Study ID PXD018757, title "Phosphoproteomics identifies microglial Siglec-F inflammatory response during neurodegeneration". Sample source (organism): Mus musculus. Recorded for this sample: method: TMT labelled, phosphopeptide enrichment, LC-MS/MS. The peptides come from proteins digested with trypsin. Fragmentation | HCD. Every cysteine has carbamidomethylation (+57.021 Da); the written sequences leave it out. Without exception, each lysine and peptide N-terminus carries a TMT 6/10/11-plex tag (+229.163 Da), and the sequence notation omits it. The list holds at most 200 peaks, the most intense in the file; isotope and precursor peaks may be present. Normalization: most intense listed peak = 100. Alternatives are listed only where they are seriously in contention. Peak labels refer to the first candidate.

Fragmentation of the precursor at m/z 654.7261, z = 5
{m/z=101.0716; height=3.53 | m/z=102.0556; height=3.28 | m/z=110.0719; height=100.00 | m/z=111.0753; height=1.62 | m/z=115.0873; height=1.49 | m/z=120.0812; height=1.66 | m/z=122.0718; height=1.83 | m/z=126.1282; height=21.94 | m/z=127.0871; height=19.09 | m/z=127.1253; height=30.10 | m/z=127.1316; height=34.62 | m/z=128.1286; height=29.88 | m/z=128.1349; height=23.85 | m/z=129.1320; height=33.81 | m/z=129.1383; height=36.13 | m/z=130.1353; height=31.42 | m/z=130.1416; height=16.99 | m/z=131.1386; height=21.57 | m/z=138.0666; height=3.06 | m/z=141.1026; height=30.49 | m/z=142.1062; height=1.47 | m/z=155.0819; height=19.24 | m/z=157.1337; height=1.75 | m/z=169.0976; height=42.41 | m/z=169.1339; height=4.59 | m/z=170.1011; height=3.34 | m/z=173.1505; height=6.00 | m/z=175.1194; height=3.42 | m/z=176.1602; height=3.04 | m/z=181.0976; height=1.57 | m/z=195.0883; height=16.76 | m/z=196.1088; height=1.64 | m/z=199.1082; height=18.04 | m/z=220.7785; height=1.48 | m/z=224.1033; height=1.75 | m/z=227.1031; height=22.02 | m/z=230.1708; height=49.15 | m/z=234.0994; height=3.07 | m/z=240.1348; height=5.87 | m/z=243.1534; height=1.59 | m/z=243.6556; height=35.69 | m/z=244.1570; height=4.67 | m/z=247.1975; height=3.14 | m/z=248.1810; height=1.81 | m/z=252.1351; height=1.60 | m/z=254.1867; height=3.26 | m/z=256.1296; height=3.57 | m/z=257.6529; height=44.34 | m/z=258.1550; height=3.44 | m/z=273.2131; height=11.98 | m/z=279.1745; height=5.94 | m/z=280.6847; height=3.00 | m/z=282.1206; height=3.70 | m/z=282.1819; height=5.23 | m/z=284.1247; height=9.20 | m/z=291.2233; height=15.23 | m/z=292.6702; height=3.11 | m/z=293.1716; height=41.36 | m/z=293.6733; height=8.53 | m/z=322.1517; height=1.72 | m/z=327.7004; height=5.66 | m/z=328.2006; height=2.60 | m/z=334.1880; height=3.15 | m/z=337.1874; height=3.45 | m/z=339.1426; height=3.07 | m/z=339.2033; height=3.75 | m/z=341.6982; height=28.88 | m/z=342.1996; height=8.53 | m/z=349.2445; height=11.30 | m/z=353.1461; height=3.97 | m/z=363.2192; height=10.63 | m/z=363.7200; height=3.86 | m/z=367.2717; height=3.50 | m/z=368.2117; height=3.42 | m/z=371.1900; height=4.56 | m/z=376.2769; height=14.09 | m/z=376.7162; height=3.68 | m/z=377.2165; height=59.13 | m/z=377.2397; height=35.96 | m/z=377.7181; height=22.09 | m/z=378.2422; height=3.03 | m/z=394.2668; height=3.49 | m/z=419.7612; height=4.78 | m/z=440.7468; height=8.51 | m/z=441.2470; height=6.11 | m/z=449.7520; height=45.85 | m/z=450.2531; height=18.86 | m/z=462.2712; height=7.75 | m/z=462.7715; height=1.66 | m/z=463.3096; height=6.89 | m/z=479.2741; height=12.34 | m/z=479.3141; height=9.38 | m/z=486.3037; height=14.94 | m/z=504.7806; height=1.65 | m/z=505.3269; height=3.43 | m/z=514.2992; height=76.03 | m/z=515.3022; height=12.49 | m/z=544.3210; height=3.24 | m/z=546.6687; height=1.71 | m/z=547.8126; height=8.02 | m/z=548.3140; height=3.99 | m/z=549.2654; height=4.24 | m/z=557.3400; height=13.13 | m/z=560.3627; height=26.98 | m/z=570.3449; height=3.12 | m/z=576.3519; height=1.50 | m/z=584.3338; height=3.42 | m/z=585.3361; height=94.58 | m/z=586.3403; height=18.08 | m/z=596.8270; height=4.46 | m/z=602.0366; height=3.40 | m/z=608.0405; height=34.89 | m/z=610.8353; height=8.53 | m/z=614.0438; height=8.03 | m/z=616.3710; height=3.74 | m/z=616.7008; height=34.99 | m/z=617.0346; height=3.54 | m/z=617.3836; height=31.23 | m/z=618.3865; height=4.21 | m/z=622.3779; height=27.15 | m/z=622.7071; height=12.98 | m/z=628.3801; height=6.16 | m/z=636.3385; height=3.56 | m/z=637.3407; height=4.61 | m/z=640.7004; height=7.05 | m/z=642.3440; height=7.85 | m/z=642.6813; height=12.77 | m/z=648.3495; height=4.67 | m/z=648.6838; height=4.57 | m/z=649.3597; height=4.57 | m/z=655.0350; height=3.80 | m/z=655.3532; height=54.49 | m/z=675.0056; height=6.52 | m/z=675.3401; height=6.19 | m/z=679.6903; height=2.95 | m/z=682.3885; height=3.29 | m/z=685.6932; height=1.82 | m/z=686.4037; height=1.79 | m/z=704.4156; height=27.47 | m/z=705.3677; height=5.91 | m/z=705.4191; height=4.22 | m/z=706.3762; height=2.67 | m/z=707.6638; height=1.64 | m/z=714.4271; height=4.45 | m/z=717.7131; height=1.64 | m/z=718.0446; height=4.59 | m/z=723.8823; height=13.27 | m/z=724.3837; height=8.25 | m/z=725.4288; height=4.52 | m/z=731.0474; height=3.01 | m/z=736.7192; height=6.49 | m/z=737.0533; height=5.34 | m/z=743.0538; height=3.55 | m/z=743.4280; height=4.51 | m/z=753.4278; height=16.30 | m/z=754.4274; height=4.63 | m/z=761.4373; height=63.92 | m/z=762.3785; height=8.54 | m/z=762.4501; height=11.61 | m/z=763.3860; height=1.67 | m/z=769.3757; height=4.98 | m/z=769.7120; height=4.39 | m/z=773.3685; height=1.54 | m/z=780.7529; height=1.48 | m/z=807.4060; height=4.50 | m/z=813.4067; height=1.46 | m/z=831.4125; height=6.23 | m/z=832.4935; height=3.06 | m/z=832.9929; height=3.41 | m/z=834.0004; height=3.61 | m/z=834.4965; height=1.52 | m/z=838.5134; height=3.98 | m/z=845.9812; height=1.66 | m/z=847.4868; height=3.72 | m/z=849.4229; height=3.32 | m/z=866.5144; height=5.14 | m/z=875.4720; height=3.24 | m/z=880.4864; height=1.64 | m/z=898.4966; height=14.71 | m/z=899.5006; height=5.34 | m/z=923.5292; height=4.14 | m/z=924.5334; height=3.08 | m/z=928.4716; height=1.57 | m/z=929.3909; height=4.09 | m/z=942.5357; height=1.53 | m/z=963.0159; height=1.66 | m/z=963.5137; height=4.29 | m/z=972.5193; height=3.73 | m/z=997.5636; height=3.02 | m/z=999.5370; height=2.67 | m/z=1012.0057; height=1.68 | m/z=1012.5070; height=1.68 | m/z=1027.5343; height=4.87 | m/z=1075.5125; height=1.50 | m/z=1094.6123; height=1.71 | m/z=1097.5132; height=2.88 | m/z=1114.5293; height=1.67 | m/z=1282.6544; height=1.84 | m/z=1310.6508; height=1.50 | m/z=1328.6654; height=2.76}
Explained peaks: [(110.07, "H immonium"), (585.34, "b3"), (514.30, "b2"), (761.44, "y6"), (377.22, "b5^2+"), (230.17, "tag ion"), (449.75, "y7^2+"), (257.65, "b2^2+"), (169.10, "int AP"), (293.17, "b3^2+"), (129.14, "reporter"), (377.24, "b1"), (127.13, "reporter"), (129.13, "reporter"), (130.14, "reporter"), (617.38, "y4"), (141.10, "int AP-CO"), (127.13, "reporter"), (128.13, "reporter"), (341.70, "b4^2+"), (704.42, "y5"), (560.36, "y3"), (128.13, "reporter"), (377.72, "b5^2+ iso1"), (227.10, "int PE"), (126.13, "reporter"), (131.14, "reporter"), (155.08, "int GP"), (127.09, "int GP-CO"), (450.25, "y7^2+ iso1"), (586.34, "b3 iso1"), (199.11, "int PE-CO"), (130.14, "reporter"), (195.09, "int HG"), (753.43, "b5"), (486.30, "a2"), (898.50, "y7"), (376.28, "y1"), (723.88, "y13-H3PO4^2+"), (557.34, "a3"), (515.30, "b2 iso1"), (349.24, "a1"), (284.12, "int GPE"), (293.67, "b3^2+ iso1"), (342.20, "b4^2+ iso1"), (610.84, "y11-H3PO4^2+"), (440.75, "y7-H2O^2+"), (724.38, "y13-H3PO4^2+ iso1"), (547.81, "y9^2+"), (462.27, "b7^2+"), (463.31, "y2"), (441.25, "y7-H2O^2+ iso1"), (240.13, "int APA"), (899.50, "y7 iso1"), (282.18, "int PAL"), (866.51, "b6"), (754.43, "b5 iso1"), (725.43, "a5"), (743.43, "y6-H2O"), (705.42, "y5 iso1"), (618.39, "y4 iso1"), (923.53, "b7"), (548.31, "y9^2+ iso1"), (838.51, "a6"), (339.20, "int PALG"), (282.12, "int HGS"), (258.16, "b2^2+ iso1"), (368.21, "b5-H2O^2+"), (170.10, "int AP iso1"), (682.39, "b4"), (102.06, "E immonium"), (334.19, "int PVH"), (924.53, "b7 iso1"), (339.14, "int HGSG"), (378.24, "b1 iso1"), (997.56, "y8"), (280.68, "y3^2+"), (686.40, "y5-H2O"), (1094.61, "y9"), (1012.51, "y18-H3PO4^2+ iso1"), (1012.01, "y18-H3PO4^2+"), (120.08, "F immonium"), (462.77, "b7^2+ iso1"), (707.66, "y18^3+"), (880.49, "y7-H2O"), (111.08, "H immonium iso1"), (142.11, "int AP-CO iso1")]
Proposed peptide: FHAPALGPEPAART[Phospho]PEGS[Phospho]PVHGSGPSK
P(correct): 0.99
Modified residues: phosphorylation on T14 and phosphorylation on S18
Monoisotopic mass: 3268.5837 Da
Error: +3.2 ppm
Share of listed intensity explained: 71%
Source protein: Adenomatous polyposis coli protein 2 (Apc2, Q9Z1K7)
Position in protein: 91-117
Taxon: Mus musculus
Order not shown by the fragments: P8-E9, P10-S18